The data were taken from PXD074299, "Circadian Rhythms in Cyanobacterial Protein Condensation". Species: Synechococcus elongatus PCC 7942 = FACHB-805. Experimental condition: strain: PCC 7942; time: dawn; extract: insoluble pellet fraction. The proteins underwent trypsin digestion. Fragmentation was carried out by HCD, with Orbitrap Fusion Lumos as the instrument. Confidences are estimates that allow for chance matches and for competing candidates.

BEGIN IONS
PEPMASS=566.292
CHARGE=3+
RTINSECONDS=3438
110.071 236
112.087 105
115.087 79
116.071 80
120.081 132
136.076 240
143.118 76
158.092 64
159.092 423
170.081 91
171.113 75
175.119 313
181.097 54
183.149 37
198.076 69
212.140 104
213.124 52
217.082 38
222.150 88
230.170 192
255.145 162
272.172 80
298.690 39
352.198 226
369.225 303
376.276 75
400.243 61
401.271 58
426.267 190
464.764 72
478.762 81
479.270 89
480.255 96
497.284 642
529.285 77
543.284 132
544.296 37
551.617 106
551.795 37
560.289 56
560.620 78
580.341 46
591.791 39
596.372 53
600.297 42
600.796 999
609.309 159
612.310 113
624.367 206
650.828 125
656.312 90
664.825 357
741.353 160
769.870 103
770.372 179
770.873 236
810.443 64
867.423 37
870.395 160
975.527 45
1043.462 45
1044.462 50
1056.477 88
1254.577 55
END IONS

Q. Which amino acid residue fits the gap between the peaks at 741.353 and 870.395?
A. Gap of 129.042 observed, consistent with residue mass 129.043 for glutamate (E).

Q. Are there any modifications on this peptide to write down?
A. Yes (a TMT 6/10/11-plex tag on the N-terminus).

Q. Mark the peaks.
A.
- 112.09: imm R-17
- 158.09: y1-17
- 159.09: imm W
- 175.12: y1
- 222.15: b2(2+)
- 230.17: cleaved tag
- 255.15: y2-17
- 272.17: y2
- 352.20: y3-17
- 369.23: y3
- 426.27: b2-17
- 478.76: b6(2+)
- 479.27: y4-18
- 480.26: y4-17
- 497.28: y4
- 543.28: b7(2+)
- 560.29: precursor-18(3+)
- 560.62: precursor-17(3+)
- 591.79: b8-18(2+)
- 600.80: b8(2+)
- 612.31: y5
- 624.37: b4-17
- 656.31: b9-17(2+)
- 664.83: b9(2+)
- 741.35: y6
- 810.44: b5-17
- 870.40: y7
- 1056.48: y8
- 1254.58: y10

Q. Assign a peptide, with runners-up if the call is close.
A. (+229.16)-GRPTWEEDQPPR
Assignment confidence: 99%